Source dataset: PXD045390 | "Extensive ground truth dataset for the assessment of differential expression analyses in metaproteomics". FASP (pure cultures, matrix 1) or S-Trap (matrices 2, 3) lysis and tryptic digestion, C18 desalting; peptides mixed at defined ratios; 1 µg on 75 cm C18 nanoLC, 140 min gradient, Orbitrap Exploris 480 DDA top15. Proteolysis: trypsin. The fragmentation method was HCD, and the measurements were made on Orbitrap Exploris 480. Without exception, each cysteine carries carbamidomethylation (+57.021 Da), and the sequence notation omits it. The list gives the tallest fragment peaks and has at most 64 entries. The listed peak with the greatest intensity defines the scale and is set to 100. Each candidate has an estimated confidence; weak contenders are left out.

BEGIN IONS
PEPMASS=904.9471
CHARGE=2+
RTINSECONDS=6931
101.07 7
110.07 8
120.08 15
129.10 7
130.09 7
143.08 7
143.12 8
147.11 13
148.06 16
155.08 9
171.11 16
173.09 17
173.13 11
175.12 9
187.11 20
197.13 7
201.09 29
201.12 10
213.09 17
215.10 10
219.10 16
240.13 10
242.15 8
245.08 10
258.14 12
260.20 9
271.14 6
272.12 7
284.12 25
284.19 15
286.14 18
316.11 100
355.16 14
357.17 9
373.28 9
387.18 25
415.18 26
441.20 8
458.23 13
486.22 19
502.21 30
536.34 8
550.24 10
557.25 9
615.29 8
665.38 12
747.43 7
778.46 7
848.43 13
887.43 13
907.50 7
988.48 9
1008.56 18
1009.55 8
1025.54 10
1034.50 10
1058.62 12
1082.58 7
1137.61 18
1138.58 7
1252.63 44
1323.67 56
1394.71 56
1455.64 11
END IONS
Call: AEDVAADETEIEYLLK (99%)
Elemental formula: C79H125N17O31 | Calculated mass: 1807.8727 Da | Explained intensity: 61% | Bonds covered: 14 of 15
Assigned peaks:
316.11: b3+
1394.71: y12+
1323.67: y11+
1252.63: y10+
201.09: b2+
415.18: b4+
387.18: a4+
187.11: internal DV-CO
486.22: b5+
1008.56: y8+
286.14: internal DVA
1137.61: y9+
173.09: a2+
171.11: internal VA
147.11: y1+
665.38: y5+
245.08: internal ED
215.10: internal DV
373.28: y3+
260.20: y2+
557.25: b6+
357.17: internal DVAA
536.34: y4+
242.15: internal VAA
143.12: internal VA-CO
143.08: internal AA
130.09: y1-NH3+
778.46: y6+
907.50: y7+
129.10: y1-H2O+